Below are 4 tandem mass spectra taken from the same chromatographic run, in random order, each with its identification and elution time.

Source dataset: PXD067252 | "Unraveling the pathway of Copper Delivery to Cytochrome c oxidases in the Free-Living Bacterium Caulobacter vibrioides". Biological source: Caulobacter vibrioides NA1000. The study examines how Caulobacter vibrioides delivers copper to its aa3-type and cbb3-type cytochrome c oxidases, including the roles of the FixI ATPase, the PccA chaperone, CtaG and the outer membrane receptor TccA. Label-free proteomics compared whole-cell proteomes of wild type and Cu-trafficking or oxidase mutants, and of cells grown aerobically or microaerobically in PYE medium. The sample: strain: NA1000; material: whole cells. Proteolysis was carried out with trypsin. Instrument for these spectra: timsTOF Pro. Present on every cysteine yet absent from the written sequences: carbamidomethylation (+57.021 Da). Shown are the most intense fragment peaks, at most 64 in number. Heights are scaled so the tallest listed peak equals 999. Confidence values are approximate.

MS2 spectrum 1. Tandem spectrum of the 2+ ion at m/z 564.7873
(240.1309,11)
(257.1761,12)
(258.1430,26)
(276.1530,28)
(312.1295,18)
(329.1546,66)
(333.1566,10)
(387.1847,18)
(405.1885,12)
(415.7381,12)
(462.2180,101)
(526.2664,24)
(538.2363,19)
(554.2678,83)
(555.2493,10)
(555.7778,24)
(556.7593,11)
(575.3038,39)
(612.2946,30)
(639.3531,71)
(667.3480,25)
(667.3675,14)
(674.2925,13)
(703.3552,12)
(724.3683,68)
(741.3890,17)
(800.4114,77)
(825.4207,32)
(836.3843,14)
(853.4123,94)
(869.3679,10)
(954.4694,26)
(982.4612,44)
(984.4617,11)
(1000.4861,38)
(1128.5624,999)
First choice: GRDPQIGEEK
Conf.: almost certain, 99%
Labelled peaks:
- y2-H2O+, 258.1430
- y2+, 276.1530
- b3-NH3+, 312.1295
- b3+, 329.1546
- y3-H2O+, 387.1847
- y4+, 462.2180
- b5+, 554.2678
- p-H2O++, 555.7778
- y5+, 575.3038
- a6+, 639.3531
- b6+, 667.3480
- y6+, 703.3552
- b7+, 724.3683
- y7+, 800.4114
- a8+, 825.4207
- b8-NH3+, 836.3843
- b8+, 853.4123
- b9+, 982.4612
- p+, 1128.5624
Elution time: 13.5 minutes

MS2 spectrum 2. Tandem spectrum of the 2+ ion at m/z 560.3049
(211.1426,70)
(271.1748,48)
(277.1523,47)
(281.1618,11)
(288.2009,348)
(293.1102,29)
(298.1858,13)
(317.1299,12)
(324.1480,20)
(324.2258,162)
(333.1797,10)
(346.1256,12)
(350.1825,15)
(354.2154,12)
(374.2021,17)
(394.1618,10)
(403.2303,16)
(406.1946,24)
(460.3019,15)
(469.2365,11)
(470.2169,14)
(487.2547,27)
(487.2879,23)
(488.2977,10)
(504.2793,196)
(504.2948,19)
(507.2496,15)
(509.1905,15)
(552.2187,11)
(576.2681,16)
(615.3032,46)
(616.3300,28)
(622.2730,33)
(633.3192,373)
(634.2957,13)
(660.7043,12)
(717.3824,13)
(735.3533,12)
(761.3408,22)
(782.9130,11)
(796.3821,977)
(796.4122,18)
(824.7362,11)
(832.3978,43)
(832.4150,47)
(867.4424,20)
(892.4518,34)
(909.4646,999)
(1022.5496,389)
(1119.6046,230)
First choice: PLLYETDLR
Conf.: almost certain, 99%
Labelled peaks:
- b2+, 211.1426
- y2-NH3+, 271.1748
- int LY, 277.1523
- y2+, 288.2009
- int YE, 293.1102
- b3+, 324.2258
- int ETD, 346.1256
- int YET, 394.1618
- y3+, 403.2303
- int LYE, 406.1946
- y4-NH3+, 487.2547
- b4+, 487.2879
- y4+, 504.2793
- int YETD, 509.1905
- y5-H2O+, 615.3032
- b5+, 616.3300
- y5+, 633.3192
- b6+, 717.3824
- y6+, 796.3821
- b7+, 832.4150
- y7-NH3+, 892.4518
- y7+, 909.4646
- y8+, 1022.5496
- p+, 1119.6046
Elution time: 37.1 minutes

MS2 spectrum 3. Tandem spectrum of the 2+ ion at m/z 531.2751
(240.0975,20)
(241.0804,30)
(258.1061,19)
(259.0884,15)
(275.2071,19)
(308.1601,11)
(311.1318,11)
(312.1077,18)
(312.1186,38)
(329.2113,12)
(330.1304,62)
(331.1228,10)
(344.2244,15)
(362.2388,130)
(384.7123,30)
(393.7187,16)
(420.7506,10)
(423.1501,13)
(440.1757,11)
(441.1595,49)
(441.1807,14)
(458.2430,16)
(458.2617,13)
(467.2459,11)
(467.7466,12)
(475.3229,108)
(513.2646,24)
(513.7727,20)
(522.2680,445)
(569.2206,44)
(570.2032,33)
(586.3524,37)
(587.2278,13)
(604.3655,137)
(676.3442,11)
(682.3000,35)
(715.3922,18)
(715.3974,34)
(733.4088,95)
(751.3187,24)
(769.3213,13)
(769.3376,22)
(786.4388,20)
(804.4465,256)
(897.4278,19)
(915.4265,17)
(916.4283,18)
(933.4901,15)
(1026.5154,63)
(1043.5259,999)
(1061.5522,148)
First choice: QQ[Deamidated]AEEISKK
Conf.: almost certain, 99%
Labelled peaks:
- b2-H2O+, 240.0975
- b2-NH3+, 241.0804
- b2+, 258.1061
- y2+, 275.2071
- b3-H2O+, 311.1318
- b3-NH3+, 312.1186
- int Q[Deamidated]AE, 330.1304
- y3-H2O+, 344.2244
- y3+, 362.2388
- y7-H2O++, 393.7187
- b4-H2O+, 440.1757
- b4-NH3+, 441.1595
- y8-H2O++, 458.2430
- int EISK, 458.2617
- y8++, 467.2459
- y8++ M+1, 467.7466
- y4+, 475.3229
- p-H2O++, 522.2680
- b5-H2O+, 569.2206
- b5-NH3+, 570.2032
- y5-H2O+, 586.3524
- b5+, 587.2278
- y5+, 604.3655
- b6-H2O+, 682.3000
- y6-H2O+, 715.3974
- y6+, 733.4088
- b7-H2O+, 769.3376
- y7-H2O+, 786.4388
- y7+, 804.4465
- b8-H2O+, 897.4278
- b8+, 915.4265
- b8+ M+1, 916.4283
- y8+, 933.4901
Elution time: 11.3 minutes

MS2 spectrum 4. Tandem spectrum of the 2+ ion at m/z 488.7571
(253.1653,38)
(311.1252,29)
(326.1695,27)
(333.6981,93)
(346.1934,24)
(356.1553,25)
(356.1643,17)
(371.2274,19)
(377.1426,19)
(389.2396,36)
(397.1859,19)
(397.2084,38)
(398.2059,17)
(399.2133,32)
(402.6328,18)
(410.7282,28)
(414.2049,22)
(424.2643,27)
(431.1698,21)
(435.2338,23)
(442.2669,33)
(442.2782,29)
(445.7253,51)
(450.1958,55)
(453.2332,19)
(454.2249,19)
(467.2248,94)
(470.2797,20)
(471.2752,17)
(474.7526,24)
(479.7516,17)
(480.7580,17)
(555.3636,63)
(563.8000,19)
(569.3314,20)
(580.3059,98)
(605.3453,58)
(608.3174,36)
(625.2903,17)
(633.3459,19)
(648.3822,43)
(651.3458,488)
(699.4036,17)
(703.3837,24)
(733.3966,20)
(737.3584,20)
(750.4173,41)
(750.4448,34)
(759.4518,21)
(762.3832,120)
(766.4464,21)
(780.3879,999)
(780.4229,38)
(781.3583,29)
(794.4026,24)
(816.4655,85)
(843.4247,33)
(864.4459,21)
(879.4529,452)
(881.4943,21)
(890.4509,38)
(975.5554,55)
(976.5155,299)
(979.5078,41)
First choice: PVEALRYE
Conf.: almost certain, 99%
Labelled peaks:
- y2+, 311.1252
- b3+, 326.1695
- b6++, 333.6981
- b4+, 397.2084
- y3-NH3+, 450.1958
- y3+, 467.2248
- p-H2O++, 479.7516
- y4+, 580.3059
- y5-H2O+, 633.3459
- b6-H2O+, 648.3822
- y5+, 651.3458
- y6-H2O+, 762.3832
- y6+, 780.3879
- y7+, 879.4529
- p+, 976.5155
Elution time: 37.1 minutes